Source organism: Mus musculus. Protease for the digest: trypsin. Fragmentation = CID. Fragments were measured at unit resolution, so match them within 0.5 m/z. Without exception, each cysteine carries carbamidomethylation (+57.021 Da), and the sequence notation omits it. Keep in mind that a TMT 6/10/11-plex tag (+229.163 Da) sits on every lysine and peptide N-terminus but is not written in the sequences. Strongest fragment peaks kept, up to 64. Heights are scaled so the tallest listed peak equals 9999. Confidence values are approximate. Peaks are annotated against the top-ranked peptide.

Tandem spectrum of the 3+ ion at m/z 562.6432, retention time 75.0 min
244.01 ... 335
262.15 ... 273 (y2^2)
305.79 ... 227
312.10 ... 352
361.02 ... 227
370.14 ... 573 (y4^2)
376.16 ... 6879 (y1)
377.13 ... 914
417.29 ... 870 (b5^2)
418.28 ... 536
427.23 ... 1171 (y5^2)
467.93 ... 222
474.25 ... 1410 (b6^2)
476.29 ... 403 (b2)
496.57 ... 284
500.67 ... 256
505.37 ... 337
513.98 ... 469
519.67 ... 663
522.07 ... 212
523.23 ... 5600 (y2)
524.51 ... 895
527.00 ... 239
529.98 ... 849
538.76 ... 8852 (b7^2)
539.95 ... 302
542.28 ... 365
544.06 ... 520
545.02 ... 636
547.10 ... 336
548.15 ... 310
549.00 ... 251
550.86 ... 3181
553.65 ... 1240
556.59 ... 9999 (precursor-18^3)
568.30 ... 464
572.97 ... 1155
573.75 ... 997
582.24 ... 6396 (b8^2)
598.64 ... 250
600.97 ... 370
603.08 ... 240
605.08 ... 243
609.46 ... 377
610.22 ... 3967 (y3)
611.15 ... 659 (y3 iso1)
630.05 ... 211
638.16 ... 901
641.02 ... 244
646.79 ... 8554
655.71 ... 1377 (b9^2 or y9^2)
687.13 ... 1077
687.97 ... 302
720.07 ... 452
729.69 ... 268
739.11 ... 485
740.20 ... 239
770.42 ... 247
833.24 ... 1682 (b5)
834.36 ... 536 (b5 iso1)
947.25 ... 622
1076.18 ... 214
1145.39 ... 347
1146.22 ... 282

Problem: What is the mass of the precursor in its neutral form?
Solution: 1684.908 Da, found by subtracting 1.00728 from the m/z and multiplying the difference by 3.

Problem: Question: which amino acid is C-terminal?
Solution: Residue: lysine (K).

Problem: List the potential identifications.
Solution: FVEDLNESFK
Certainty: confident, 99%
Could also be: none close

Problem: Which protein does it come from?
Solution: Protein disulfide-isomerase TMX3 (Tmx3, Q8BXZ1), residues 30 to 39.

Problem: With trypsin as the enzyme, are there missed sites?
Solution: None.

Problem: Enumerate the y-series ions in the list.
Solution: y1, y2, y3, y4 and y5.

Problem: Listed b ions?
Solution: b2, b5, b6, b7 and b8.